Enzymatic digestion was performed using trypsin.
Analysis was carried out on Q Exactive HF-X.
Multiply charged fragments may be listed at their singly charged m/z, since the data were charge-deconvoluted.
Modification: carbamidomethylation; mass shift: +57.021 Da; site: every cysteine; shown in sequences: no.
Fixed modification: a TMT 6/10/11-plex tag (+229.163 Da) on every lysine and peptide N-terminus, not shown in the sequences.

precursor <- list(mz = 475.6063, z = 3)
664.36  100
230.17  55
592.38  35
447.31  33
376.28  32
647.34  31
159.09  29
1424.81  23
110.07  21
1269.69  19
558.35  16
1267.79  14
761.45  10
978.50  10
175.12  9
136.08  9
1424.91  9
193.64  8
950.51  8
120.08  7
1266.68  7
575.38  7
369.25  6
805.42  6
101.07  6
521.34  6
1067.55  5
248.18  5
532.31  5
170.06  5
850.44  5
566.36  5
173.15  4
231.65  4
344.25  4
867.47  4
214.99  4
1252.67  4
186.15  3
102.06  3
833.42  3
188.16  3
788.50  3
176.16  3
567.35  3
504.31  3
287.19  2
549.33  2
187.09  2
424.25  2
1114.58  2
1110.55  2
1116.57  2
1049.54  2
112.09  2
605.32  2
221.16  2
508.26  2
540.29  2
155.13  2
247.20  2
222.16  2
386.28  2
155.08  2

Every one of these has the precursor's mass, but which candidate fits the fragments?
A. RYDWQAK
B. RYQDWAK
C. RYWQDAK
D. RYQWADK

A, namely RYDWQAK. In terms of matched b and y ions, the counts are 11 for A, 7 for B, 7 for C and 5 for D.

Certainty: 0.99
Peak annotations: 376.28 is y1, 447.31 is y2, 575.38 is y3, 761.45 is y4, 386.28 is b1, 193.64 is b1(2+), 549.33 is b2, 664.36 is b3, 850.44 is b4, 978.50 is b5, 1049.54 is b6, 558.35 is y3-17, 532.31 is b2-17, 647.34 is b3-17, 833.42 is b4-17, 521.34 is a2, 950.51 is a5, 1424.81 is precursor, 101.07 is imm(Q), 112.09 is imm(R-17), 136.08 is imm(Y), 159.09 is imm(W), 230.17 is intact tag